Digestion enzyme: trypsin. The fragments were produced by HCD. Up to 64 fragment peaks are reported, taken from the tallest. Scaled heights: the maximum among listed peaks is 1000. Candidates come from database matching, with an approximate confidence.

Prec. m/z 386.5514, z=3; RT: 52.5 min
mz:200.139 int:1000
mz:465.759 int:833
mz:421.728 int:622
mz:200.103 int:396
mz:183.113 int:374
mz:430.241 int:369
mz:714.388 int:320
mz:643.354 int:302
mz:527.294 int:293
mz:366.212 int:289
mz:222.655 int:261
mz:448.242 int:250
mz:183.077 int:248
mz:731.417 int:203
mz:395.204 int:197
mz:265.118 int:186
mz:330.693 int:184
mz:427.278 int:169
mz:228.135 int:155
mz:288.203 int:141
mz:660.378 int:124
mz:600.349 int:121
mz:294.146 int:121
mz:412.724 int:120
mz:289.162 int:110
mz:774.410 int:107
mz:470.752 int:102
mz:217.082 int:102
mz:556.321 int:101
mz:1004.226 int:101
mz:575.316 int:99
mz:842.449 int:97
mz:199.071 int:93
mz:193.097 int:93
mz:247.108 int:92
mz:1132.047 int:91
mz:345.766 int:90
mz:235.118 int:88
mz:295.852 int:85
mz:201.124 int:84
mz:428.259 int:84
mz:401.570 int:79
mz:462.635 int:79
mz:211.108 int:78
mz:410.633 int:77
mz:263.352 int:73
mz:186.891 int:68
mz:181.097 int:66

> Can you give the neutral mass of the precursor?
1156.632 Da. Working: subtract the proton mass 1.00728 from the m/z, then multiply by 3.

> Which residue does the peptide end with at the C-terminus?
Arginine, i.e. R.

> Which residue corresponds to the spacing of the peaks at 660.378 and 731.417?
The separation is 71.039, consistent with alanine (A) at residue mass 71.037.

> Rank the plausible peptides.
NLAQASEIRR 99%

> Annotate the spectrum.
int(SE-H2O) at 199.071; int(AQ) at 200.103; a(2) at 200.139; b(2)-NH3 at 211.108; int(SE) at 217.082; y(3)(2+) at 222.655; b(2) at 228.135; y(5)(2+) at 330.693; y(6)(2+) at 366.212; y(7)-NH3(2+) at 421.728; y(3)-NH3 at 427.278; y(7)(2+) at 430.241; y(8)(2+) at 465.759; y(4)-NH3 at 556.321; y(5)-NH3 at 643.354; y(5) at 660.378; y(6)-NH3 at 714.388; y(6) at 731.417; y(7)-NH3 at 842.449